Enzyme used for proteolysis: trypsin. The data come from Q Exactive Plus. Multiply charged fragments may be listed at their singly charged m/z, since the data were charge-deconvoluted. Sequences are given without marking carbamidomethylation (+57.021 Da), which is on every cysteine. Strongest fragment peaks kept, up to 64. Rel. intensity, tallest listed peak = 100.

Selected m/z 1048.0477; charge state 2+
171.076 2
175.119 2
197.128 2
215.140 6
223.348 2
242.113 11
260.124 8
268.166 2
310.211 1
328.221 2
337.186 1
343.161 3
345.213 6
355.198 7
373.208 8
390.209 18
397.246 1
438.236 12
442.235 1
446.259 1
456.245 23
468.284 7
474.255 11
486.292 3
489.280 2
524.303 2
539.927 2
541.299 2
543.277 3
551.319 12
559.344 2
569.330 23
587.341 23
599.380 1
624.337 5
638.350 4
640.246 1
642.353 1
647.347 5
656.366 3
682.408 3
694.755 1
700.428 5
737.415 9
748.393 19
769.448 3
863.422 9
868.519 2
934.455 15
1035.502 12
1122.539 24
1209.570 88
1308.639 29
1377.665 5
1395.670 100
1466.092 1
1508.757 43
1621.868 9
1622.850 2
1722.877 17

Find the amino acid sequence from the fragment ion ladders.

Neutral mass 2094.081 Da (precursor m/z 1048.0477, 2+).

y ions read from the C-terminal end; the starting point is water plus a proton (19.018):
y1 175.119: +156.101 = R
y3 390.209: +215.090 = perhaps N + T, or Q + S (order unknown)
y4 489.280: +99.071 = V
y6 647.347: +158.067 = perhaps A + S, or G + T (order unknown)
y7 748.393: +101.046 = T
y8 863.422: +115.029 = D
y9 934.455: +71.033 = A
y10 1035.502: +101.047 = T
y11 1122.539: +87.037 = S
y12 1209.570: +87.031 = S
y13 1308.639: +99.069 = V
y14 1395.670: +87.031 = S
y15 1508.757: +113.087 = L/I
y17 1722.877: +214.120 = perhaps L/I + T (order unknown)
From the last y ion to the intact peptide (MH+): 372.21 = an unassigned stretch

b series | from N-terminus | start H+ (1.007):
b? 260.124: +259.117 = perhaps C(+57.02) + V, or K + M, or M + Q (order unknown)
b? 373.208: +113.084 = L/I
b? 474.255: +101.047 = T
b? 587.341: +113.086 = L/I
b? 700.428: +113.087 = L/I

So far the sequence reads {259.117}LTLLSVSSTADT{158.067}V{215.090}R, with masses in place of the unread parts. Any L could be I.

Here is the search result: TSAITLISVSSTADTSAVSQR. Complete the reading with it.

TSA accounts for the 259.117 gap (calc. 259.117).
SA accounts for the 158.067 gap (calc. 158.069).
SQ accounts for the 215.090 gap (calc. 215.091).
Total: 2094.080 Da calculated, 2094.081 Da from the precursor.

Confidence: high
Marked peaks:
b2-H2O: 171.076
y1: 175.119
int(IT-H2O): 197.128
int(IT): 215.140
b3-H2O: 242.113
b3: 260.124
int(ITL-H2O): 310.211
int(ITL): 328.221
a4: 345.213
b4-H2O: 355.198
b4: 373.208
y3: 390.209
a5: 446.259
b5-H2O: 456.245
b5: 474.255
y4: 489.280
a6: 559.344
b6-H2O: 569.330
b6: 587.341
y6: 647.347
b7-H2O: 682.408
b7: 700.428
y7: 748.393
b8-H2O: 769.448
y8: 863.422
b9-H2O: 868.519
y9: 934.455
y10: 1035.502
y11: 1122.539
y12: 1209.570
y13: 1308.639
y14-H2O: 1377.665
y14: 1395.670
y15: 1508.757
y17: 1722.877